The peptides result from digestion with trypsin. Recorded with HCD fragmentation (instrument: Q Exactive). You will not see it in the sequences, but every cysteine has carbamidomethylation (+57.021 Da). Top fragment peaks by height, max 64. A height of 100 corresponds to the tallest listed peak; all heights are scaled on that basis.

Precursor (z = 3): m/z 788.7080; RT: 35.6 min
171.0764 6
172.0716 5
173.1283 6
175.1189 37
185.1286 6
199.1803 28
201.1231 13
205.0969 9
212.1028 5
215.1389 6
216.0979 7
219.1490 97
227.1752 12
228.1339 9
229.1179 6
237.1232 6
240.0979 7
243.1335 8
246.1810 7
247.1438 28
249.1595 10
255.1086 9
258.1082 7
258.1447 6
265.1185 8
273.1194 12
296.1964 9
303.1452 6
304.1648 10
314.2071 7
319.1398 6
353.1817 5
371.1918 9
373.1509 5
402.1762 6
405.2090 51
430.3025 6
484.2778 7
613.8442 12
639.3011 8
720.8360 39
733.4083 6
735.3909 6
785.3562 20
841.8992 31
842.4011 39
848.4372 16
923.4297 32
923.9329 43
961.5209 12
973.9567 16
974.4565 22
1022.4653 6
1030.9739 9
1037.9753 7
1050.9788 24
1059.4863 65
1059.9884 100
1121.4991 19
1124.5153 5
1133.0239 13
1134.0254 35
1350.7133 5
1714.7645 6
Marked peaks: 175.1189 = y1 +R; 405.2090 = y3 +TE; 1121.4991 = y9; 639.3011 = y10^2 +R; 720.8360 = y11^2 +Y; 785.3562 = y12^2 +E; 841.8992 = y13^2 +L; 923.4297 = y14^2 +Y; 973.9567 = y15^2 +T; 1059.4863 = y17^2 +GN; 1133.0239 = y18^2 +F; 247.1438 = b2 +VF; 304.1648 = b3 +G; 1030.9739 = b17^2; 1050.9788 = y17-NH3^2; 1124.5153 = y18-NH3^2; 1022.4653 = b17-NH3^2; 219.1490 = a2; 172.0716 = int(GN); 205.0969 = int(FG); 212.1028 = int(PN); 215.1389 = int(LE-CO); 216.0979 = int(NT); 237.1232 = int(TY-CO); 243.1335 = int(LE); 255.1086 = int(GNT-H2O); 265.1185 = int(TY); 273.1194 = int(GNT); 319.1398 = int(FGN); 842.4011 = y13^2 M+1; 923.9329 = y14^2 M+1; 974.4565 = y15^2 M+1; 1059.9884 = y17^2 M+1
Best candidate: VFGNTYLEYRPNFGWDTER (confidence 99%)
Modifications: none
Elemental formula: C109H150N28O32
Theoretical neutral mass: 2363.0971 Da
Mass error: +2.1 ppm
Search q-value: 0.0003
Stretches of unproven order: P11-D16